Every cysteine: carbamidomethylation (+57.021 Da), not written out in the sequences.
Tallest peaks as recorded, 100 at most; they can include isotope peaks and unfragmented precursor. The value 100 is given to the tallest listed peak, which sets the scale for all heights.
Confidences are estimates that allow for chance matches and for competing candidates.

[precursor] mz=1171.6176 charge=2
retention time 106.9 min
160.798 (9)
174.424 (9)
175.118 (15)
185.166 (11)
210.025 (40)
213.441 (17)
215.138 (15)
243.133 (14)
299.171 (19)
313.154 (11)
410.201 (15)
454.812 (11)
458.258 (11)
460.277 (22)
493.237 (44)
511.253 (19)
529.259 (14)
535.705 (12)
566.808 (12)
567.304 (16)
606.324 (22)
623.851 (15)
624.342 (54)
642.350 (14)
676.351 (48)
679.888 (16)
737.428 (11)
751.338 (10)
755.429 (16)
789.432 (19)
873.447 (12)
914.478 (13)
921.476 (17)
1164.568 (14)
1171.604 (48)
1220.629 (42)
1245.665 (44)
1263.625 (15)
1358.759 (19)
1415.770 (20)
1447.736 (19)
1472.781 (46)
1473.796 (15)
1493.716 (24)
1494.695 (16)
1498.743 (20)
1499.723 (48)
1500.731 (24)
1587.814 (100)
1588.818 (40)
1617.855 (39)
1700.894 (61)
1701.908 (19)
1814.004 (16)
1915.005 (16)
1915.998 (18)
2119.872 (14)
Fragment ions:
460.28	y4
676.35	y6
789.43	y7
1245.67	y11
1358.76	y12
1415.77	y13
1472.78	y14
1587.81	y15
1700.89	y16
1814.00	y17
1915.01	y18
243.13	b2
529.26	b5
642.35	b6
755.43	b7
410.20	b4-H2O
511.25	b5-H2O
624.34	b6-H2O
737.43	b7-H2O
215.14	a2
299.17	internal LGQ
458.26	internal ISEK
1473.80	y14 isotope
1588.82	y15 isotope
1701.91	y16 isotope
1916.00	y18 isotope
Potential peptides:
* ELGQTLIDGGILDDIISEKLEA, 0.99
Error: -2.5 ppm; Organism: Homo sapiens; Precursor neutral mass: 2341.221 Da

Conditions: The sample material stems from Homo sapiens. Conditions of this sample: material: lung tissue; clinical group: lung adenocarcinoma tumor; method: nanoLC-MS/MS, Q Exactive Plus, data-dependent, label-free. Precursor fragmentation: HCD.